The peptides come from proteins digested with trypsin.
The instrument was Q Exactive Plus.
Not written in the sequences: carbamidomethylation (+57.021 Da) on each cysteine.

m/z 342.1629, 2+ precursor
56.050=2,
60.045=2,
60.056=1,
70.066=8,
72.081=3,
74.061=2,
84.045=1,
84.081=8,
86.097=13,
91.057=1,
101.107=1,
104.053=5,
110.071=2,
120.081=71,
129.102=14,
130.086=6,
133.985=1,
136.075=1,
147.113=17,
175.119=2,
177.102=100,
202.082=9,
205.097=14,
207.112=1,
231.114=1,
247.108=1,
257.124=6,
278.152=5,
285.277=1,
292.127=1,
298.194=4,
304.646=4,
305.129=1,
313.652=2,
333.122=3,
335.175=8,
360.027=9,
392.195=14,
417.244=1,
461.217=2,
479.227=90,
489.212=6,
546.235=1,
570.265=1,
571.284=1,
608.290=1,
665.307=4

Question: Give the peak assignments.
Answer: y1 +K at 147.113, y2 +M at 278.152, y3 +G at 335.175, y4 +G at 392.195, y5 +S at 479.227, y6^2 +F at 313.652, b2 +GF at 205.097, b3 +S at 292.127, y1-18 at 129.102, y1-17 at 130.086, y5-18 at 461.217, y5-18^2 at 231.114, y6-18 at 608.290, y6-18^2 at 304.646, a2 at 177.102, internal-SGG at 202.082, internal-SGGM at 333.122, imm. S at 60.045, imm. K-17 at 84.081, imm. K at 101.107, imm. M at 104.053, imm. F at 120.081

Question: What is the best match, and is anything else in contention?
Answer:
  GFSGGMK, high

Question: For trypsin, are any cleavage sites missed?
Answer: No, none.